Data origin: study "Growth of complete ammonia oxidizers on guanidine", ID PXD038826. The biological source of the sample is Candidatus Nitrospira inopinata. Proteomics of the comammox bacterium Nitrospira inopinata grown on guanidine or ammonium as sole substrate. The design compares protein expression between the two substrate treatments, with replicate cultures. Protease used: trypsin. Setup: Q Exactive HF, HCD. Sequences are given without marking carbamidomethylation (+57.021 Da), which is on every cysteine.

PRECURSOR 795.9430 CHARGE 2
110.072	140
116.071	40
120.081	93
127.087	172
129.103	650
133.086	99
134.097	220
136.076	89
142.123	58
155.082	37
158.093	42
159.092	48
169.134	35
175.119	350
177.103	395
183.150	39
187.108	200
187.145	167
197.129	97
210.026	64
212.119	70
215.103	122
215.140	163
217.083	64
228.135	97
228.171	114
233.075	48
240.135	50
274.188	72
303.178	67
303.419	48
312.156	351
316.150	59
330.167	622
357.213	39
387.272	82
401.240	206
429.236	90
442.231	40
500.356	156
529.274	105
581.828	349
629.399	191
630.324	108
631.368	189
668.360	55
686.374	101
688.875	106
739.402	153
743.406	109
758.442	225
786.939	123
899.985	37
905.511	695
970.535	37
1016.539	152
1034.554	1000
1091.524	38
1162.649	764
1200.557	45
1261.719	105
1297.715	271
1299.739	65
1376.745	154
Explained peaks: 120.081 is Imm-F | 158.093 is y1-17 | 175.119 is y1 | 187.108 is internal DV-28 | 187.145 is a2 | 197.129 is b2-18 | 215.103 is internal DV | 215.140 is b2 | 217.083 is internal TD | 228.171 is internal VK | 274.188 is y2 | 312.156 is b3-18 | 316.150 is internal TDV | 330.167 is b3 | 357.213 is internal VKE | 387.272 is y3 | 401.240 is a4 | 429.236 is b4 | 500.356 is y4 | 581.828 is y9^2 | 629.399 is y5 | 631.368 is y10^2 | 668.360 is b6-18 | 686.374 is b6 | 688.875 is y11^2 | 739.402 is y12^2 | 758.442 is y6 | 786.939 is parent-18^2 | 905.511 is y7 | 1016.539 is y8-18 | 1034.554 is y8 | 1091.524 is b9 | 1162.649 is y9 | 1261.719 is y10 | 1376.745 is y11
Putative IDs: {"LTDVKEFEELIVR": "99%"}
PTMs: none | Backbone bonds with an ion: 12 of 12 | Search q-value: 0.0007 | Source protein: Multidrug efflux system protein (acrB, A0A0S4KMK0) | Residues: 242-254 | Species: Candidatus Nitrospira